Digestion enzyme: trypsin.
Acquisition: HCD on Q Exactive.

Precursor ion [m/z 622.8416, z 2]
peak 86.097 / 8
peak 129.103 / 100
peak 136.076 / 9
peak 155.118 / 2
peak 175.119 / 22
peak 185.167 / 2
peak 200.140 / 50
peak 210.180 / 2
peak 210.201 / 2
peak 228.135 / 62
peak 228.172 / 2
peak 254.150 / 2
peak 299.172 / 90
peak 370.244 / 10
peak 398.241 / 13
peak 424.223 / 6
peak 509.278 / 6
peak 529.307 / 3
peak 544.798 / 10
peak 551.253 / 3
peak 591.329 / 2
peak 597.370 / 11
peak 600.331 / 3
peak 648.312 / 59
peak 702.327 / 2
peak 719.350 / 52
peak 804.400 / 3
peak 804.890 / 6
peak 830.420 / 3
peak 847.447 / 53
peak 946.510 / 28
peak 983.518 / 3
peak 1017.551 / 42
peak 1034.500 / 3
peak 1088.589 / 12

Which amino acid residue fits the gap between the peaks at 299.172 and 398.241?
Gap of 99.069 observed, consistent with residue mass 99.068 for valine (V).

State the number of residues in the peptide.
The peptide has 12 residues.

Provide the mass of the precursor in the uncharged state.
In daltons, 1243.669, from (m/z − 1.00728) × 2.

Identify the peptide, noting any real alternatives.
  (cam)-VAAVKAPGFGDR, 85%
  another sequence or form, 15%

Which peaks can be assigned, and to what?
y1+ = 175.119 | y6+ = 648.312 | y7+ = 719.350 | y8+ = 847.447 | y8++ = 424.223 | y9+ = 946.510 | y10+ = 1017.551 | y10++ = 509.278 | y11+ = 1088.589 | y11++ = 544.798 | b2+ = 228.135 | b3+ = 299.172 | b4+ = 398.241 | b6+ = 597.370 | y7-NH3+ = 702.327 | y8-NH3+ = 830.420 | a1+ = 129.103 | a2+ = 200.140 | a4+ = 370.244 | int VK = 228.172

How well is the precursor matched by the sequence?
With a calculated m/z of 622.8409, the error comes to +1.1 ppm.

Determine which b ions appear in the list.
b2, b3, b4 and b6.

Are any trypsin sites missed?
Yes: after K5 (1 in all).

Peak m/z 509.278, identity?
What appears at m/z 509.278 is y10++, namely the last 10 residues (AVKAPGFGDR), charge 2+.